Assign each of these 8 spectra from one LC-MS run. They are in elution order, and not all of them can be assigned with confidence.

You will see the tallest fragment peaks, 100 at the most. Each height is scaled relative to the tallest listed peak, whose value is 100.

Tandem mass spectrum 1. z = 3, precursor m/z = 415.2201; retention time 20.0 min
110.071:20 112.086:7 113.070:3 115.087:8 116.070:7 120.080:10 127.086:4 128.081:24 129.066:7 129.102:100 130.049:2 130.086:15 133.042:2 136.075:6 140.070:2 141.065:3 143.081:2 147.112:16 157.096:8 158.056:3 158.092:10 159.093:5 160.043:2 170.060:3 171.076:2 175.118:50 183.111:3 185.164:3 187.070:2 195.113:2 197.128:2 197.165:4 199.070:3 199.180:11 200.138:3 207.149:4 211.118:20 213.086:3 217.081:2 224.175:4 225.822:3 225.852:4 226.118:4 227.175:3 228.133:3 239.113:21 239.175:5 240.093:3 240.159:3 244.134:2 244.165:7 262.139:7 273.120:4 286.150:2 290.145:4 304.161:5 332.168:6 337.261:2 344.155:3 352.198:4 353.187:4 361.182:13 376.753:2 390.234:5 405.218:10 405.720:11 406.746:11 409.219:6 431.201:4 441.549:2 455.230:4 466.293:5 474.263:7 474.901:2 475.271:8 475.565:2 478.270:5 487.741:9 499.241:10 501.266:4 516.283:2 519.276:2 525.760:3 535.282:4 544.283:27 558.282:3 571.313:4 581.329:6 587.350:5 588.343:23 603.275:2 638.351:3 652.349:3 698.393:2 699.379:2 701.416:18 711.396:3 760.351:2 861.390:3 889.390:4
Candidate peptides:
  GVLLTD[-18.0106]GSEKDK, low, 60%
  GVLLT[-18.0106]DGSEKDK, very low, 20%
  GVLLTDGS[-18.0106]EKDK, very low, 5%
The doubt is over which residue is modified.
Peak annotations, assuming the first:
mz,ion
129.102,a2
544.283,y10^2+
147.112,y1
130.086,y1-NH3
487.741,y9^2+
157.096,b2
262.139,y2
581.329,b6
409.219,precursor-H2O^3+
332.168,y6^2+
390.234,y3
431.201,y8^2+
501.266,y4-H2O
535.282,y10-H2O^2+
861.390,y8
638.351,b7
760.351,y7
519.276,y4

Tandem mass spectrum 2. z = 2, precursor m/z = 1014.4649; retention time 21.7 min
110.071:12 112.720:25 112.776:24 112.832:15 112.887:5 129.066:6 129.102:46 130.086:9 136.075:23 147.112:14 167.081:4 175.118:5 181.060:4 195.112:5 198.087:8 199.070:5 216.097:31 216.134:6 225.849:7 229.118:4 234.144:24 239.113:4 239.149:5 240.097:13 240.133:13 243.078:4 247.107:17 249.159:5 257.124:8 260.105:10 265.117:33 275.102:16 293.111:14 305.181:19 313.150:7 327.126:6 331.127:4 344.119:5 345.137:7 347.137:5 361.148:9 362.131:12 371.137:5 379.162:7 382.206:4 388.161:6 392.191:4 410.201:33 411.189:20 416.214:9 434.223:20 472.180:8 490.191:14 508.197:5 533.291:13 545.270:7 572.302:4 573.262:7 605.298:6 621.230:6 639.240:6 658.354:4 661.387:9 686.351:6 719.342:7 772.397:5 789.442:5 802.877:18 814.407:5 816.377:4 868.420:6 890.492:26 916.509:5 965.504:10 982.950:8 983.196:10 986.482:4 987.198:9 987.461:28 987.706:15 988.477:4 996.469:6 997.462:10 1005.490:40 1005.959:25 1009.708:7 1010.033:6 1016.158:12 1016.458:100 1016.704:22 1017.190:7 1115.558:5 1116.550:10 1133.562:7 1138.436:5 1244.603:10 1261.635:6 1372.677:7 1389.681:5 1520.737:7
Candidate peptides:
  EYSQMQQQN[+0.9840]TQKVEASK, high, 95%
Calculated monoisotopic mass: 2026.9266 Da | Mass error: -5.6 ppm
Peak annotations:
mz,ion
129.102,y1-H2O
265.117,a2
890.492,y8
1005.959,precursor-NH3^2+
234.144,y2
136.075,imm Y
434.223,y4
305.181,y3
275.102,b2-H2O
490.191,b4-H2O
147.112,y1
293.111,b2
533.291,y5
362.131,b3-H2O
1116.550,y10-NH3
1244.603,y11-NH3
361.148,int YSQ-H2O
416.214,y4-H2O
130.086,y1-NH3
661.387,y6
379.162,int YSQ
345.137,int QN[+0.9840]T
1133.562,y10
1372.677,y12-NH3
1520.737,y13
686.351,y12-H2O^2+
868.420,y15^2+
621.230,b5-H2O
388.161,int QMQ
216.134,y2-H2O
1261.635,y11
639.240,b5
327.126,int QN[+0.9840]T-H2O
508.197,b4
347.137,int SQM
789.442,y7
1389.681,y12
1138.436,b9
1115.558,y10-H2O
816.377,y14-NH3^2+
988.477,y9-NH3

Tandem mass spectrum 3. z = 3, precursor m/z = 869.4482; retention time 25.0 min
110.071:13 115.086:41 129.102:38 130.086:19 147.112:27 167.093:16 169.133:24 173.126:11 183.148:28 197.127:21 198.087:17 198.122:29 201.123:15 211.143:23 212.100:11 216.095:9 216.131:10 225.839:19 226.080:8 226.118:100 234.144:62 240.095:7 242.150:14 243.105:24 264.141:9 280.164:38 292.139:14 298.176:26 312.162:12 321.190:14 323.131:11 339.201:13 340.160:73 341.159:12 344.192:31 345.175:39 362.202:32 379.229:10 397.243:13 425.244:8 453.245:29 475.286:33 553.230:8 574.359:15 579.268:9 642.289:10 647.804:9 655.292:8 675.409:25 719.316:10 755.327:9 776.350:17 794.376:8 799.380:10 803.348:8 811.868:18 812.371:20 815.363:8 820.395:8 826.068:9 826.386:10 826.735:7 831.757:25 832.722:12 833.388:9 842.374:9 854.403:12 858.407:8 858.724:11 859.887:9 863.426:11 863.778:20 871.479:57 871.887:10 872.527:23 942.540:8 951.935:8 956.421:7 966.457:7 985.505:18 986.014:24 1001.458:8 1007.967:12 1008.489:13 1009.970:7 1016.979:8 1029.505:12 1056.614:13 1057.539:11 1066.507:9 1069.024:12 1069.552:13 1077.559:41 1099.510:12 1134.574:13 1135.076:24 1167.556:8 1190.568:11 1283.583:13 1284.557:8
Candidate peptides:
  IPQNPSPH[+57.0215]THQQQNAPVTVIQSK, low, 60%
  IPQNPSPHTH[+57.0215]QQQNAPVTVIQSK, very low, 10%
The doubt is over which residue is modified.
Peak annotations, assuming the first:
mz,ion
340.160,int PQN
234.144,y2
1077.559,y19^2+
345.175,y3-NH3
129.102,y1-H2O
280.164,int PVT-H2O
475.286,y4
362.202,y3
344.192,y3-H2O
453.245,b4
183.148,a2
147.112,y1
298.176,int PVT
831.757,y22^3+
675.409,y6
1135.076,y20^2+ isotope
986.014,y17^2+ isotope
211.143,b2
863.778,precursor-NH3^3+
130.086,y1-NH3
985.505,y17^2+
574.359,y5
321.190,b3-H2O
1134.574,y20^2+
110.071,imm H
397.243,int PVTV
1056.614,y10
1008.489,b18-NH3^2+
339.201,b3
1029.505,b9
1057.539,b19-H2O^2+
216.131,y2-H2O
379.229,y7-NH3^2+

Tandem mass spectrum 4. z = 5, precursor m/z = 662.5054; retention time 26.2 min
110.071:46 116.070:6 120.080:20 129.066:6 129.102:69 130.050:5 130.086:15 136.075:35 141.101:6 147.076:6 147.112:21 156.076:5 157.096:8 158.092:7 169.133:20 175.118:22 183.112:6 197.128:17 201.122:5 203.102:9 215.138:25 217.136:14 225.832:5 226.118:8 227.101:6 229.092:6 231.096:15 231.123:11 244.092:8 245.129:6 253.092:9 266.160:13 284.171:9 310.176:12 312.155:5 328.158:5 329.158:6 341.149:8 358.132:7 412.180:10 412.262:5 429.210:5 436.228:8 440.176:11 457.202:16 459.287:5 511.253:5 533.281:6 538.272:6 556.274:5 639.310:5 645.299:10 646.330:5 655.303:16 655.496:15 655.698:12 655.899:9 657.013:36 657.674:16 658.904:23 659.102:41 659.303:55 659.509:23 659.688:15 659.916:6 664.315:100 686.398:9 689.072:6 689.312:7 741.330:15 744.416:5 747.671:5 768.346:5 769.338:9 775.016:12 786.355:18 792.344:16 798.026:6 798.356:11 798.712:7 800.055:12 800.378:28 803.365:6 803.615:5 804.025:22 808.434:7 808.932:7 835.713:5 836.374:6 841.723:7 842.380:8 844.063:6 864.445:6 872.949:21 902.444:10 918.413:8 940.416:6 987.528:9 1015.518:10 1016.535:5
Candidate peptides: unassigned

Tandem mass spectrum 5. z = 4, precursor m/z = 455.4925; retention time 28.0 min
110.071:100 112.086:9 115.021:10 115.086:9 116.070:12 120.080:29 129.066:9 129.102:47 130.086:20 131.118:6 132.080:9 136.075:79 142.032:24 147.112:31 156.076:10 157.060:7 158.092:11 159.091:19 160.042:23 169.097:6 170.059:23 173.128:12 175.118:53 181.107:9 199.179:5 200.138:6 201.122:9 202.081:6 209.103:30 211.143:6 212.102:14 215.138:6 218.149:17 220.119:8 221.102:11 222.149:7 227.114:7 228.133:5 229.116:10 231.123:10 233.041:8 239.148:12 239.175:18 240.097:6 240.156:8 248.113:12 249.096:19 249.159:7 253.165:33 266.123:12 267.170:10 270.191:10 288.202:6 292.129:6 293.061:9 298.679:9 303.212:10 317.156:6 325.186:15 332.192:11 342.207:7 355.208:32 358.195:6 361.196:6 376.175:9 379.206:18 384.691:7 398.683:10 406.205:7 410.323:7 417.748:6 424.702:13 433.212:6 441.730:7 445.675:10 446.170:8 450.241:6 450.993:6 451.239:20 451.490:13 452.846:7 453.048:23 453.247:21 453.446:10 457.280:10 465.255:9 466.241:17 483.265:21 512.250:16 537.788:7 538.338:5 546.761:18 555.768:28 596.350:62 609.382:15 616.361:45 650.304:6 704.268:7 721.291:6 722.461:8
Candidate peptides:
  QKHQE[-18.0106]YLNSILQHAK, moderate, 70%
  QKHQEYLNS[-18.0106]ILQHAK, very low, 10%
The doubt is over which residue is modified.
Peak annotations, assuming the first:
mz,ion
110.071,imm H
136.075,imm Y
596.350,y5
129.102,y1-H2O
355.208,y3
147.112,y1
120.080,b2-H2O^2+
555.768,b9^2+
483.265,y4
130.086,y1-NH3
451.239,precursor-NH3^4+
379.206,int LQH
546.761,b9-H2O^2+
466.241,y4-NH3
218.149,y2
512.250,b8^2+
451.490,precursor-NH3^4+ isotope
239.148,b2-H2O
465.255,y4-H2O
298.679,y5^2+
132.080,b3^3+
201.122,y2-NH3
200.138,y2-H2O
450.993,precursor-H2O^4+
317.156,b5^2+
450.241,int LQHA

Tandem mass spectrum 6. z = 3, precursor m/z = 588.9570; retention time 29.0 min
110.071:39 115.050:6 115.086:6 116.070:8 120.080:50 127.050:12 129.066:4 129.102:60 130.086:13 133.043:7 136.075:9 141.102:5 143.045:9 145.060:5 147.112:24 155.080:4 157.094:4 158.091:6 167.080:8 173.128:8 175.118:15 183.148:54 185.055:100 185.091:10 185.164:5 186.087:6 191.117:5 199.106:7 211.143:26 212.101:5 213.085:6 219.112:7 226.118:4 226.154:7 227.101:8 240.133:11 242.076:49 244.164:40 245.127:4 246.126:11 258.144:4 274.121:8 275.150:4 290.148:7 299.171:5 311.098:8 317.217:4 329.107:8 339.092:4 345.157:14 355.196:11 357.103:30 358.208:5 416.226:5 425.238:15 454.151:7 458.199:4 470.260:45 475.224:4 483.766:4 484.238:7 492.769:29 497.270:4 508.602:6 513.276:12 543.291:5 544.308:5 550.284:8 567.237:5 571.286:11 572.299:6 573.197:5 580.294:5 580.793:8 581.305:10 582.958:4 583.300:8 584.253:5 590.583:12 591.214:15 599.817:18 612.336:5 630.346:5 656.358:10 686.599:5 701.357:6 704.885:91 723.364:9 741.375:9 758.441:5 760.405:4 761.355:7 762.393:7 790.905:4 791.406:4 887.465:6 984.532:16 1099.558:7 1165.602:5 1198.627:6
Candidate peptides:
  SD[-18.0106]GDPIVDPEKEKEPK, low, 50%
  S[-18.0106]DGDPIVDPEKEKEPK, very low, 35%
The doubt is over which residue is modified.
Peak annotations, assuming the first:
mz,ion
185.055,b2
704.885,y12^2+
129.102,y1-H2O
183.148,int PI-CO
242.076,b3
244.164,y2
357.103,b4
492.769,y8^2+
211.143,int PI
147.112,y1
599.817,y10^2+
984.532,y8
425.238,int DPIV
130.086,y1-NH3
355.196,y3-H2O
240.133,int EK-H2O
656.358,y11^2+
185.091,int DP-CO
741.375,int PEKEKE
329.107,a4
227.101,int PE
550.284,y9^2+
226.154,y2-H2O
761.355,b14^2+
762.393,y13^2+
199.106,int PE-CO
484.238,int PEKE
1099.558,y9
454.151,b5
508.602,y13^3+
213.085,int DP
1198.627,y10
758.441,y6
567.237,b6
612.336,y5-H2O
630.346,y5
791.406,y14^2+ isotope
483.766,y8-H2O^2+
582.958,precursor-H2O^3+
258.144,int EK
790.905,y14^2+
339.092,b4-H2O

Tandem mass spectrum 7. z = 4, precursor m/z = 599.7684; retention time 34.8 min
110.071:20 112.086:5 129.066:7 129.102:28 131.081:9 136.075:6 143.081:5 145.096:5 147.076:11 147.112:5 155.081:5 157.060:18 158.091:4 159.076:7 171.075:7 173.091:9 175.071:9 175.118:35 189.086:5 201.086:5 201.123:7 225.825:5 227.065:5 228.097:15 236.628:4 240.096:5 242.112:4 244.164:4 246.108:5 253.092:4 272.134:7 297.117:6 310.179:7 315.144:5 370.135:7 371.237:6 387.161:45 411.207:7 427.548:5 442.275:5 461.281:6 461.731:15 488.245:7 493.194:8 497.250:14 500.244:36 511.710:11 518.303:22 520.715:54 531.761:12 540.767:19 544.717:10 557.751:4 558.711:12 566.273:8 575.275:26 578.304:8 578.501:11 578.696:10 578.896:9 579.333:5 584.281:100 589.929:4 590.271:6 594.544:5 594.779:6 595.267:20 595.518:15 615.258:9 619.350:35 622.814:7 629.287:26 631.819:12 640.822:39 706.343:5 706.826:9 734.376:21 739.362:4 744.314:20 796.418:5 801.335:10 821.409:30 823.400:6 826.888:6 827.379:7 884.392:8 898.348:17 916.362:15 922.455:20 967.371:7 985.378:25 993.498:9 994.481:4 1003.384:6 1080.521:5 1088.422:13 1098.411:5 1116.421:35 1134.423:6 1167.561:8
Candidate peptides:
  RDDIEDGDS[-18.0106]MISSATSDTGSAKR, low, 45%
  RDDIEDGD[-18.0106]SMISSATSDTGSAKR, low, 45%
The doubt is over which residue is modified.
Peak annotations, assuming the first:
mz,ion
584.281,y12^2+
387.161,b3
640.822,y13^2+
500.244,b4
175.118,y1
1116.421,b10
619.350,y6
821.409,y8
629.287,b5
575.275,y12-H2O^2+
985.378,b9
518.303,y5
734.376,y7
922.455,y9
744.314,b6
595.267,precursor-H2O^4+
540.767,y11^2+
157.060,int SS-H2O
898.348,b8-H2O
916.362,b8
461.731,y9^2+
595.518,precursor-NH3^4+
228.097,int SSA-H2O
497.250,y10^2+
1088.422,a10
631.819,y13-H2O^2+
531.761,y11-H2O^2+
558.711,b10^2+
147.076,int SS-CO
801.335,b7
175.071,int SS
131.081,int SA-CO
993.498,y10
615.258,b11^2+
173.091,int AT
884.392,y18^2+
493.194,b9^2+
1167.561,y12
370.135,b3-NH3
159.076,int SA
967.371,b9-H2O
171.075,int TS-H2O
488.245,y10-H2O^2+
201.123,int IS
411.207,y8^2+
272.134,b2
310.179,y6^2+
461.281,y4
155.081,int AT-H2O
1098.411,b10-H2O
427.548,y13^3+
1080.521,y11
315.144,b5^2+
189.086,int TS
246.108,int SSA
112.086,imm R-NH3
145.096,int AT-CO
706.343,y14^2+
158.091,y1-NH3
242.112,b4-NH3^2+
589.929,y18^3+

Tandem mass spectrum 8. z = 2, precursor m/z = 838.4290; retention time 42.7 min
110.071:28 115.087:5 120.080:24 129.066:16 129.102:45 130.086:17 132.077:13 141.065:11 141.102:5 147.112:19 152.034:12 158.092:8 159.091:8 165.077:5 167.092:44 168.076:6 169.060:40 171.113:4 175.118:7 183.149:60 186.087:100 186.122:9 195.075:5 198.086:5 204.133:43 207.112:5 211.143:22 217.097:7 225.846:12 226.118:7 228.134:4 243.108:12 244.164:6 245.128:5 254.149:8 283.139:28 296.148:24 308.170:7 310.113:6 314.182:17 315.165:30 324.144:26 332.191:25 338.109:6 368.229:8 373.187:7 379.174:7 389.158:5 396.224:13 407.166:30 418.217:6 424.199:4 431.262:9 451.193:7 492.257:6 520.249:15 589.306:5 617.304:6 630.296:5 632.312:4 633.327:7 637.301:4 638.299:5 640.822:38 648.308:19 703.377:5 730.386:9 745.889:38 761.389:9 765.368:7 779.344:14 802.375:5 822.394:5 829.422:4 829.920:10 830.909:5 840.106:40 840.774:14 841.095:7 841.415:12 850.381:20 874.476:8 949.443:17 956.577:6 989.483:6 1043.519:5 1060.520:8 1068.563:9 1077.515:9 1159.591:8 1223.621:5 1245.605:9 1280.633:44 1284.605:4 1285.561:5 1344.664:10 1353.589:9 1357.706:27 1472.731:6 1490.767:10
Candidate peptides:
  GQPLPDH[+57.0215]LQMAVQGK, moderate, 75%
Peak annotations:
mz,ion
186.087,b2
183.149,int PL-CO
129.102,y1-H2O
1280.633,y11
204.133,y2
169.060,b2-NH3
745.889,y13^2+
640.822,y11^2+
315.165,y3-NH3
407.166,int PDH[+57.0215]
110.071,imm H
283.139,b3
332.191,y3
211.143,int PL
648.308,int PDH[+57.0215]LQ
147.112,y1
314.182,y3-H2O
130.086,y1-NH3
520.249,int LPDH[+57.0215]
779.344,int PDH[+57.0215]LQM
396.224,b4
1490.767,y13
829.920,precursor-NH3^2+
1344.664,b12
186.122,y2-H2O
730.386,int PLPDH[+57.0215]L
431.262,y4
1245.605,b11
1068.563,y9
761.389,y7
874.476,y8
368.229,a4
158.092,a2
308.170,int H[+57.0215]L
373.187,int LQM
765.368,b14^2+
633.327,y6
226.118,int QP
617.304,int PLPDH[+57.0215]
1472.731,b13
168.076,b2-H2O
310.113,int DH[+57.0215]
1043.519,b9
802.375,b7
632.312,y11-NH3^2+
829.422,precursor-H2O^2+
171.113,int AV
228.134,int VQ

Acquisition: The sample analysed here came from Homo sapiens. Experimental condition: strain: Expi293F; material: purified recombinant PBAF complex bound to acetylated nucleosome; treatment: DSS cross-linking with ADP-BeF3. The peptides result from digestion with trypsin. Peptides were fragmented with HCD and the spectra were recorded on Q Exactive.